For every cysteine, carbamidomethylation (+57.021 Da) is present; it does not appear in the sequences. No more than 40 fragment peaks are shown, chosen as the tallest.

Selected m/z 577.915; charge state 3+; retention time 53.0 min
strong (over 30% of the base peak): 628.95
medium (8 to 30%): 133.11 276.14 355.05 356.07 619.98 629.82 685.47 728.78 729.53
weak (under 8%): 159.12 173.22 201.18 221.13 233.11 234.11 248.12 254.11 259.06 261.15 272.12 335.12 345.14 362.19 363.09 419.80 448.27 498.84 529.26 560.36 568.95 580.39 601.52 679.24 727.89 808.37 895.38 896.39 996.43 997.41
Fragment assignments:
679.24 → y5
808.37 → y6 +E
895.38 → y7 +S
996.43 → y8 +T
498.84 → y8(2+)
580.39 → y9(2+) +Y
628.95 → y10(2+) +P
685.47 → y11(2+) +L
728.78 → y12(2+) +S
276.14 → b2 +DC
363.09 → b3 +S
619.98 → y10-H2O(2+)
345.14 → b3-H2O
248.12 → a2
896.39 → y7 M+1
997.41 → y8 M+1
Interpretation: DCSLPYTSESKECR
Estimated probability: 0.99
PTMs: only the fixed ones | Molecular formula: C69H110N20O28S2 | Monoisotopic mass: 1730.7240 Da | Cleavages seen: 8 of 13 | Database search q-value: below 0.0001 | Protein match: Fibulin-1 (Fbln1, Q08879) | Position in protein: 49-62 | Taxon: Mus musculus | Order taken from the database: D1-C2, S10-R14

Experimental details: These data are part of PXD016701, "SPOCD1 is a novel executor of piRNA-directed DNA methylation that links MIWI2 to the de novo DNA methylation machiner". Source organism: Mus musculus. Conditions of this sample: material: foetal testis; time: embryonic day 16.5; genotype: wild type; treatment: benzonase; extract: anti-HA immunoprecipitation. The digest was prepared with trypsin. Recorded with HCD fragmentation (instrument: Orbitrap Fusion Lumos). MS2 resolution: low (0.5 m/z tolerance).